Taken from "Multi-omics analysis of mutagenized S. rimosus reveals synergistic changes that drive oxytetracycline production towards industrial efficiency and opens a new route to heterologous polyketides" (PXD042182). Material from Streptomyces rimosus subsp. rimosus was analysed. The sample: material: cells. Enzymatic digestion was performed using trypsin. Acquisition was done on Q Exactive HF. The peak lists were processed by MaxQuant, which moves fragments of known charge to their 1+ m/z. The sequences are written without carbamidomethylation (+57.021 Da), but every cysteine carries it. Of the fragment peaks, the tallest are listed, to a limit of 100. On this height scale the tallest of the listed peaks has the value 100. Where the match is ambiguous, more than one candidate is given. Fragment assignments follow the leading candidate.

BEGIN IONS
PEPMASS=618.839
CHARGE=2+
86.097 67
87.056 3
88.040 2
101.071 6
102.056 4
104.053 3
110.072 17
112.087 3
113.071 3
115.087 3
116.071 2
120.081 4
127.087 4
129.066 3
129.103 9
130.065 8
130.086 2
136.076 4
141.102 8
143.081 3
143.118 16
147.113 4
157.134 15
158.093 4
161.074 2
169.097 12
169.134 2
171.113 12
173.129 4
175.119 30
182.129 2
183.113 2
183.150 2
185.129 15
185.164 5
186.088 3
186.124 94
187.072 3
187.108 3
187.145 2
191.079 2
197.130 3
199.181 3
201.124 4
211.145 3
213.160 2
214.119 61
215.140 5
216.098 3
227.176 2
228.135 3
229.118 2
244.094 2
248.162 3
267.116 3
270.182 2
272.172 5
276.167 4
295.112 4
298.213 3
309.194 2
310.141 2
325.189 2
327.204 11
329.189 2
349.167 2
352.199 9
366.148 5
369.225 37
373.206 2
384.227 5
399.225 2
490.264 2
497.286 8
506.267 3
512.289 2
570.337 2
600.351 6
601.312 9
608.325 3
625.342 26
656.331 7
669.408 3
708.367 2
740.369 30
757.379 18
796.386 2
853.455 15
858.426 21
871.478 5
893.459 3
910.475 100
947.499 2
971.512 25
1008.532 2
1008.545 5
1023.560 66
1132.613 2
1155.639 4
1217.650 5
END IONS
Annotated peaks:
y1 +R 175.119
y2 +P 272.172
y3 +P 369.225
y4 +Q 497.286
y5 +Q 625.342
y6 +D 740.369
y7 +L 853.455
y8 +G 910.475
y9 +I 1023.560
y9^2+ 512.289
b2 +NV 214.119
b3 +I 327.204
b4 +G 384.227
y1-NH3 158.093
y3-NH3 352.199
b3-H2O 309.194
b9-H2O 947.499
a1 87.056
a2 186.124
IG-CO internal 143.118
IG internal 171.113
VI-CO internal 185.164
LD-CO internal 201.124
VI internal 213.160
DQ-CO internal 216.098
LD internal 229.118
DQ internal 244.094
VIG internal 270.182
IGLD internal 399.225
Imm-L/I 86.097
Imm-D 88.040
Imm-Q 101.071
Imm-R-NH3 112.087
Leading candidate: NVIGLDQQPPR
Probability correct: 99%
Alternative assignments: none found
Mods: none
Molecular formula: C53H89N17O17
Calculated mass: 1235.6622 Da
Bonds covered: 9 of 10
Taxon: Streptomyces rimosus
Order not fixed by the main ion series: N1-V2